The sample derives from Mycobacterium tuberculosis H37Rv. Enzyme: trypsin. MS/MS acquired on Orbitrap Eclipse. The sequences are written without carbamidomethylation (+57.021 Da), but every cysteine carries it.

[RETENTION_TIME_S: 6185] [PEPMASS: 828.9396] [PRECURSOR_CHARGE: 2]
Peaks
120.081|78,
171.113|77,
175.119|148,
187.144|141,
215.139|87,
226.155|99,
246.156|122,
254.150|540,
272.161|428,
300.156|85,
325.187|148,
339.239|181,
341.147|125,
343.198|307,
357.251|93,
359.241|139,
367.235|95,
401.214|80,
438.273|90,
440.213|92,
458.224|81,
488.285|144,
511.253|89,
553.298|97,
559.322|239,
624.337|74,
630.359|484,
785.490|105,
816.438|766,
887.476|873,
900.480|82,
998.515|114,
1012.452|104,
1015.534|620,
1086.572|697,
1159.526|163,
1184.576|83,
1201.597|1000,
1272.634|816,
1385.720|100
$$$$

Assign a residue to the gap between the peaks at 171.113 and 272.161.
It works out to 101.048, which fits threonine (T) (residue mass 101.048).

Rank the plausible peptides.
{"IGTLADAQAWAAEIAR": "99%"}

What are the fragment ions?
b2 (171.113), y1 (175.119), int(TL-CO) (187.144), int(TL) (215.139), y2 (246.156), b3-H2O (254.150), b3 (272.161), int(LAD) (300.156), int(GTLA) (343.198), y3 (359.241), b4-H2O (367.235), b5-H2O (438.273), y4 (488.285), b6-H2O (553.298), y5 (559.322), b7-H2O (624.337), y6 (630.359), y7 (816.438), y8 (887.476), y9-NH3 (998.515), y9 (1015.534), y10 (1086.572), y11-NH3 (1184.576), y11 (1201.597), y12 (1272.634), y13 (1385.720)

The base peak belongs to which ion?
m/z 1201.597 is assigned as y11, that is, the last 11 residues (DAQAWAAEIAR), charge 1+.

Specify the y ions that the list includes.
y1, y2, y3, y4, y5, y6, y7, y8, y9, y10, y11, y12 and y13.